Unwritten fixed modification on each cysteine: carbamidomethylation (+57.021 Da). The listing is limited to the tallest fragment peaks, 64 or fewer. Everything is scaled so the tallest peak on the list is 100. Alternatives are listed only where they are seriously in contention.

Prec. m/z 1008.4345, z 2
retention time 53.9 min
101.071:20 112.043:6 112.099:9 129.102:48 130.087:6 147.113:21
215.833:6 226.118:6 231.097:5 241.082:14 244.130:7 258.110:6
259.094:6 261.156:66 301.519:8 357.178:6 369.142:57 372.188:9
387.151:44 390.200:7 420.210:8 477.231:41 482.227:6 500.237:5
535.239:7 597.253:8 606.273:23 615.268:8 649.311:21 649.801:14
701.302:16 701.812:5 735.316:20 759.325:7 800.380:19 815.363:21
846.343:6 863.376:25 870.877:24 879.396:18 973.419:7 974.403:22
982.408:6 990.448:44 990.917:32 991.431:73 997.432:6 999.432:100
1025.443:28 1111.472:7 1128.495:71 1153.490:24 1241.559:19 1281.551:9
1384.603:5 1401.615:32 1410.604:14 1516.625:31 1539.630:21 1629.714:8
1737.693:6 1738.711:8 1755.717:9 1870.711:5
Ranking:
1. EEQLDCLHQQEESENK (almost certain, 99%)
Mods: only the fixed ones | Chemical formula: C80H126N24O35S | Monoisotopic mass: 2014.8538 Da | Precursor error: +0.3 ppm | Bonds covered: 14 of 15 | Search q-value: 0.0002 | Protein: Midasin (MDN1, A0A8V0XG49) | Precursor neutral mass: 2014.854 Da | Order taken from the database: none
Peak labels:
147.113 y1
261.156 y2
390.200 y3
477.231 y4
606.273 y5
735.316 y6
863.376 y7
991.431 y8
1128.495 y9
1241.559 y10
1401.615 y11
701.302 y11(2+)
1516.625 y12
1629.714 y13
815.363 y13(2+)
879.396 y14(2+)
259.094 b2
387.151 b3
500.237 b4
615.268 b5
1025.443 b8
1153.490 b9
1281.551 b10
1410.604 b11
1539.630 b12
1755.717 b14
129.102 y1-H2O
130.087 y1-NH3
244.130 y2-NH3
372.188 y3-H2O
846.343 y7-NH3
973.419 y8-H2O
974.403 y8-NH3
1111.472 y9-NH3
870.877 y14-NH3(2+)
241.082 b2-H2O
369.142 b3-H2O
482.227 b4-H2O
597.253 b5-H2O
1737.693 b14-H2O
1738.711 b14-NH3
231.097 a2
999.432 parent-H2O(2+)
258.110 EQ internal
357.178 QLD internal
101.071 immonium Q

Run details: Sample conditions: organism: Gallus gallus; fraction: high-pH fraction 7. Proteolytic enzyme: trypsin. Precursors were fragmented using HCD; instrument: Q Exactive.